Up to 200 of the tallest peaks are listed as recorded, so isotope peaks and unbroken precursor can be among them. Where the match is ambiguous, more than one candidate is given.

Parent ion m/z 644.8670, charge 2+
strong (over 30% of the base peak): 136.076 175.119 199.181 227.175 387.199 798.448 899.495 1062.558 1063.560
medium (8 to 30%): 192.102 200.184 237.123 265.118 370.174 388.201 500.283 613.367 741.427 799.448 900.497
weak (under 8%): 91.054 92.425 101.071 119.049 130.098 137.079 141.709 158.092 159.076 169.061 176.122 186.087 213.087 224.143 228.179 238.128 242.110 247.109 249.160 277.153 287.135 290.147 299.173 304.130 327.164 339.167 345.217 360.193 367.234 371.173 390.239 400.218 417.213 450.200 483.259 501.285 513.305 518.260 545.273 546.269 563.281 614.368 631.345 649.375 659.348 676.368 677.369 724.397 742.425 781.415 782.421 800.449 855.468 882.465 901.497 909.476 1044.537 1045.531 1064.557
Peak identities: 199.181: a(2); 1062.558: y(9); 387.199: y(3); 136.076: imm Y; 798.448: y(7); 227.175: b(2); 899.495: y(8); 175.119: y(1); 1063.560: y(9) iso1; 500.283: y(4); 613.367: y(5); 799.448: y(7) iso1; 900.497: y(8) iso1; 237.123: internal YT-28; 265.118: internal YT; 741.427: y(6); 200.184: a(2) iso1; 370.174: y(3)-17; 388.201: y(3) iso1; 287.135: internal TGQ; 501.285: y(4) iso1; 1064.557: y(9) iso2; 450.200: internal YTGQ; 228.179: b(2) iso1; 614.368: y(5) iso1; 390.239: b(3); 400.218: internal TGQI; 249.160: internal IY-28; 901.497: y(8) iso2; 186.087: internal GQ; 742.425: y(6) iso1; 676.368: b(6); 137.079: imm Y iso1; 299.173: internal GQI; 101.071: imm Q; 724.397: y(6)-17; 800.449: y(7) iso2; 882.465: y(8)-17; 677.369: b(6) iso1; 781.415: y(7)-17; 247.109: internal YT-18; 483.259: y(4)-17; 277.153: internal IY; 290.147: y(2); 176.122: y(1) iso1; 159.076: internal TG; 782.421: y(7)-17 iso1; 238.128: internal YT-28 iso1; 158.092: y(1)-17; 213.087: internal PD
Match: LIYTGQIIPDR (99%)
Molecular formula: C59H97N15O17
Precursor error: +0.6 ppm
Bond coverage: 9 of 10
From protein: Bifunctional DNA-directed RNA polymerase subunit beta-beta' (rpoBC, O25806)
Organism: Helicobacter pylori
Neutral mass: 1287.719 Da
Order not fixed by the main ion series: none

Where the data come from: Conditions of this sample: organism: Helicobacter pylori. Protease: trypsin.